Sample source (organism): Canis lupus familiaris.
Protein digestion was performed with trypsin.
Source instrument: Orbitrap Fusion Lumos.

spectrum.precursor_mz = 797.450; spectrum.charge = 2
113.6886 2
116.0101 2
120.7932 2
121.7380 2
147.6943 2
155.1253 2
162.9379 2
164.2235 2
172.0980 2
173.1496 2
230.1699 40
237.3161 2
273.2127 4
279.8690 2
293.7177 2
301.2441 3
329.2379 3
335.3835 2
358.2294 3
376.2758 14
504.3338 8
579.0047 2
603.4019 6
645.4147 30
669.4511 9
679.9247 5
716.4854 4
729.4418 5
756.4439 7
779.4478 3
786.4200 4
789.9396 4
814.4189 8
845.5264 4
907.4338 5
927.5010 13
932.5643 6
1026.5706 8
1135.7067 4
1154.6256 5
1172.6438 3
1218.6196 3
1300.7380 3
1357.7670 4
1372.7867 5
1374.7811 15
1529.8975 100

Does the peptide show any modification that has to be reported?
Yes, it bears acetylation on the N-terminus, oxidation on M1, a TMT 6/10/11-plex tag on K3 and a TMT 6/10/11-plex tag on K9.

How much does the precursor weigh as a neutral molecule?
From (m/z − 1.00728) × 2 we get 1592.885 Da.

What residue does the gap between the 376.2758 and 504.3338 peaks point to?
Gap: 128.0580 | Match: glutamine (Q) | Residue mass: 128.0586

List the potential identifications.
(ac)-M(ox)DK(tmt)SELVQK(tmt)
Chance of being right: 0.99

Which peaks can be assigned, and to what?
y_1+ 376.2758
y_2+ 504.3338
y_3+ 603.4019
y_4+ 716.4854
y_5+ 845.5264
y_6+ 932.5643
y_7++ 645.4147
b_8+ 1218.6196
b_5-CH4SO+ 814.4189
b_6-CH4SO+ 927.5010
b_7-CH4SO+ 1026.5706
b_8-CH4SO+ 1154.6256
cleaved tag 230.1699

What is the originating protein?
Tyrosine 3-monooxygenase/tryptophan 5-monooxygenase activation protein beta (A0A8C0TQ57), residues 53 to 61; the same sequence is also encoded elsewhere (other genes: 2).

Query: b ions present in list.
b8.

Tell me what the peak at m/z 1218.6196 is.
m/z 1218.6196, ion b_8+, the first 8 residues (MDKSELVQ), charge 1+.